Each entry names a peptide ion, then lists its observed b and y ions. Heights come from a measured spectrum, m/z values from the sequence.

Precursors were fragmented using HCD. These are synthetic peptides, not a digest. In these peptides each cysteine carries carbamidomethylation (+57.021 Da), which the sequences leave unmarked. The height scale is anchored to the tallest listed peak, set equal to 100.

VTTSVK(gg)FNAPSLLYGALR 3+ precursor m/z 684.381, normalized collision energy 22
175.119	4	y1
201.123	30	b2
288.203	2	y2
290.166	6	y5 2+
346.708	2	y6 2+
359.240	2	y3
389.203	3	b4
416.262	28	y4
488.271	12	b5
495.293	100	y9 2+
530.811	11	y10 2+
531.783	13	b9 2+
579.325	65	y5
623.825	2	b11 2+
661.367	10	y12 2+
680.367	15	b12 2+
692.409	31	y6
730.409	10	b6
736.909	10	b13 2+
782.436	45	y13 2+
805.493	7	y7
818.441	5	b14 2+
831.970	20	y14 2+
875.486	24	y15 2+
877.478	7	b7
892.525	16	y8
926.010	74	y16 2+
976.534	12	y17 2+
989.578	67	y9
991.521	7	b8
1060.615	8	y10
1062.558	32	b9
1174.658	4	y11
1321.726	4	y12

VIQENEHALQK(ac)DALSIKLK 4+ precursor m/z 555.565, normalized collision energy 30
147.113	17	y1
213.160	52	b2
260.197	18	y2
294.708	3	y5 2+
341.218	8	b3
351.250	9	y6 2+
386.768	11	y7 2+
388.292	17	y3
444.282	4	y8 2+
483.244	3	b12 3+
501.376	17	y4
529.334	18	y9 2+
588.408	100	y5
593.364	10	y10 2+
627.014	16	y16 3+
649.906	7	y11 2+
669.701	53	y17 3+
685.424	12	y12 2+
701.492	60	y6
707.395	24	y18 3+
724.362	11	b12 2+
753.954	11	y13 2+
772.529	43	y7
875.497	24	y15 2+
887.556	44	y8
940.018	28	y16 2+
1004.047	3	y17 2+
1034.526	4	b9
1057.662	24	y9
1185.720	3	y10
1298.804	3	y11

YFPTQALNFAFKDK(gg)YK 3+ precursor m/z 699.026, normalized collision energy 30
147.113	3	y1
310.176	3	y2
311.139	13	b2
507.274	1	y7 2+
552.314	6	y3
580.809	1	y8 2+
637.830	2	y9 2+
667.341	7	y4
694.372	7	y10 2+
729.891	20	y11 2+
772.383	2	b13 2+
793.920	26	y12 2+
795.436	6	y5
844.444	34	y13 2+
892.970	100	y14 2+
942.504	7	y6
966.504	3	y15 2+
1013.541	7	y7
1160.610	3	y8
1274.653	6	y9
1387.737	3	y10
1458.774	3	y11

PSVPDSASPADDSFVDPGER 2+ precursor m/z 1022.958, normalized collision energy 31
175.119	6	y1
185.092	14	b2
284.160	5	b3
458.236	100	y4
496.240	2	b5
573.263	3	y5
652.791	2	y12 2+
654.309	1	b7
672.331	1	y6
696.307	2	y13 2+
741.341	4	b8
819.400	1	y7
881.382	6	y17 2+
906.432	7	y8
1021.458	3	y9
1136.485	1	y10
1207.523	2	y11
1304.575	21	y12
1391.607	7	y13
1462.645	2	y14
1549.677	3	y15
1587.681	3	b16
1761.756	7	y17

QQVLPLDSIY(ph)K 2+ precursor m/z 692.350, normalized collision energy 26
147.113	4	y1
257.124	10	b2
356.193	14	b3
390.142	9	y2
458.215	10	y7 2+
469.277	6	b4
503.227	3	y3
514.757	7	y8 2+
590.259	8	y4
705.286	4	y5
818.370	3	y6
915.422	100	y7
1028.506	22	y8
1127.575	18	y9

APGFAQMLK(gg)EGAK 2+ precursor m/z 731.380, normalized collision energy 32
147.113	27	y1
169.097	23	b2
218.150	7	y2
226.119	26	b3
275.171	30	y3
373.187	39	b4
404.214	32	y4
444.224	17	b5
572.283	12	b6
618.824	9	y10 2+
646.352	40	y5
647.335	9	y11 2+
695.861	100	y12 2+
759.436	40	y6
816.407	11	b8
890.476	64	y7
1018.535	44	y8
1058.545	7	b9
1089.572	90	y9
1236.641	25	y10
1293.662	59	y11

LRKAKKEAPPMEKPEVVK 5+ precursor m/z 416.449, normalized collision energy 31
147.113	28	y1
173.128	1	y3 2+
246.181	9	y2
270.192	2	b2
286.176	4	y5 2+
299.213	2	b5 2+
309.203	9	b8 3+
341.554	100	b9 3+
345.250	5	y3
350.224	4	y6 2+
352.863	4	y9 3+
363.261	6	b6 2+
373.905	18	b10 3+
385.214	7	y10 3+
398.287	2	b3
414.745	2	y7 2+
427.782	6	b7 2+
463.301	70	b8 2+
469.325	2	b4
474.292	3	y4
480.265	22	y8 2+
503.297	3	b13 3+
511.827	24	b9 2+
528.792	42	y9 2+
560.353	1	b10 2+
571.345	29	y5
577.318	3	y10 2+
597.419	4	b5
699.440	8	y6
725.514	1	b6
828.483	9	y7
959.523	6	y8

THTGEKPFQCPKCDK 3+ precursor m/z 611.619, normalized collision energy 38
147.113	13	y1
239.114	100	b2
262.140	7	y2
340.162	8	b3
422.170	26	y3
526.226	6	b5
550.265	7	y4
590.268	12	y9 2+
647.318	36	y5
747.347	6	y12 2+
797.871	12	y13 2+
807.349	15	y6
898.442	4	b8
935.407	7	y7
1082.476	9	y8
1179.529	33	y9

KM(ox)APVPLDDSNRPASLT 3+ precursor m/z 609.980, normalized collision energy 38
120.066	58	y1
233.150	9	y2
276.138	13	b2
320.678	5	b6 2+
347.175	23	b3
444.228	8	b4
488.271	5	y5
543.296	100	b5
644.373	3	y6
670.835	2	b12 2+
741.383	1	y14 2+
753.433	2	b7
754.880	1	b14 2+
758.416	7	y7
798.396	7	b15 2+
845.448	11	y8
960.474	9	y9
983.487	2	b9
1070.519	1	b10
1075.501	15	y10
1188.585	3	y11

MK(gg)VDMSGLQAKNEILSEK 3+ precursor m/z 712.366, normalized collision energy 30
147.113	12	y1
276.155	7	y2
363.187	22	y3
374.186	18	b2
473.254	9	b3
476.271	11	y4
480.772	4	y8 2+
516.290	4	y9 2+
580.320	3	y10 2+
588.281	4	b4
589.356	4	y5
636.862	3	y11 2+
665.372	8	y12 2+
708.888	12	y13 2+
718.398	4	y6
719.321	1	b5
773.871	5	b13 2+
774.409	21	y14 2+
806.354	3	b6
830.413	5	b14 2+
831.922	47	y15 2+
832.441	45	y7
863.375	9	b7
881.456	100	y16 2+
886.955	2	b15 2+
930.471	2	b16 2+
960.536	11	y8
976.459	6	b8
1002.525	11	y17 2+
1031.573	16	y9
1104.518	2	b9
1159.632	8	y10
1175.555	2	b10
1272.716	1	y11
1329.737	2	y12
1416.769	2	y13

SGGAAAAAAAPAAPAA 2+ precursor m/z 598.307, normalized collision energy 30
161.092	4	y2
258.145	100	y3
273.119	3	b4
329.182	6	y4
344.156	6	b5
415.194	10	b6
486.231	11	b7
497.272	15	y6
557.268	16	b8
568.309	8	y7
628.305	25	b9
699.342	22	b10
867.432	9	b12
938.469	10	b13

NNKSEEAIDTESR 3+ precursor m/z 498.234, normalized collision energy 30
175.119	4	y1
246.624	2	y4 2+
262.151	16	y2
357.188	10	b3
360.680	2	y6 2+
387.175	2	b7 2+
391.194	13	y3
444.220	2	b4
492.241	38	y4
573.263	2	b5
607.268	100	y5
702.305	14	b6
720.352	15	y6
773.342	48	b7
791.389	5	y7
886.427	2	b8
920.432	2	y8

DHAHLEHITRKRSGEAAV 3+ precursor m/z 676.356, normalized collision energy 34
118.086	3	y1
253.093	71	b2
324.130	26	b3
461.189	6	b4
662.876	18	y12 2+
727.397	18	y13 2+
783.939	29	y14 2+
852.469	85	y15 2+
887.987	100	y16 2+

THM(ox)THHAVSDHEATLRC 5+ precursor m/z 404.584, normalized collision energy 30
179.048	20	y1
239.114	33	b2
335.150	100	y2
381.161	34	b6 2+
416.680	19	b7 2+
424.184	22	b11 3+
443.714	16	y7 2+
448.234	59	y3
466.214	7	b8 2+
467.198	17	b12 3+
487.197	5	b4
490.877	9	b13 3+
544.743	23	y9 2+
545.255	11	y14 3+
549.281	51	y4
567.243	44	b10 2+
594.277	8	y10 2+
620.318	46	y5
624.256	12	b5
635.773	10	b11 2+
749.361	33	y6